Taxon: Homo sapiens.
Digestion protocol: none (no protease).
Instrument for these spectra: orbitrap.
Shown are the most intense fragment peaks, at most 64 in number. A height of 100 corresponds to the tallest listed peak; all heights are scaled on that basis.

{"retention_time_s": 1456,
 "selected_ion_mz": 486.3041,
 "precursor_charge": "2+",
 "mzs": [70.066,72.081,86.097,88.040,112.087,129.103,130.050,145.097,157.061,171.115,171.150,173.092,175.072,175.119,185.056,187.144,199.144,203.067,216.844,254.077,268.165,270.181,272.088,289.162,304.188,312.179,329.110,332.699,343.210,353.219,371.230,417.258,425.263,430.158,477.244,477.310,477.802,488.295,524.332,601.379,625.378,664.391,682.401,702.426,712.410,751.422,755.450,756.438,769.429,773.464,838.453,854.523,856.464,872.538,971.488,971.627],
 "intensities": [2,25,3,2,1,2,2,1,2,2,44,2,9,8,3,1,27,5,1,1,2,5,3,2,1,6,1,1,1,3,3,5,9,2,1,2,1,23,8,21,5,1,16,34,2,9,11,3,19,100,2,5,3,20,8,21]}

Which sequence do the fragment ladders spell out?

The 2+ precursor ion, m/z 486.3041, has neutral mass 970.594 Da.

y ladder, read from the C-terminal end, beginning with water plus a proton (19.018):
y1 175.119: +156.101 = R
y2 289.162: +114.043 = N
y3 417.258: +128.096 = K
y4 488.295: +71.037 = A
y5 601.379: +113.084 = L/I
y6 702.426: +101.047 = T
y7 773.464: +71.038 = A
y8 872.538: +99.074 = V
MH+ exceeds the last y ion by 99.06, corresponding to V

b series, N-terminal end first, starting from the mass of a proton (1.007):
b2 199.144: +198.137 = maybe V + V
b3 270.181: +71.037 = A
b4 371.230: +101.049 = T

The peptide matched here is VVATIAKNR; its mass is calculated as 970.592 Da. Telling L from I takes more than these masses.

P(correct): 99%
Identified fragments:
773.464,y7
171.150,a2
702.426,y6
199.144,b2
72.081,immonium V
488.295,y4
601.379,y5
872.538,y8
755.450,y7-H2O
175.119,y1
270.181,b3
417.258,y3
854.523,y8-H2O
353.219,b4-H2O
756.438,y7-NH3
86.097,immonium L/I
371.230,b4
173.092,internal AT
289.162,y2
171.115,internal VA
112.087,immonium R-NH3
145.097,internal AT-CO
Likely also present: DSSGTVLHR [z=2] - b2 203.067, y2 312.179, y3 425.263, y4 524.332, y5 625.378, y6 682.401, y7 769.429, y8 856.464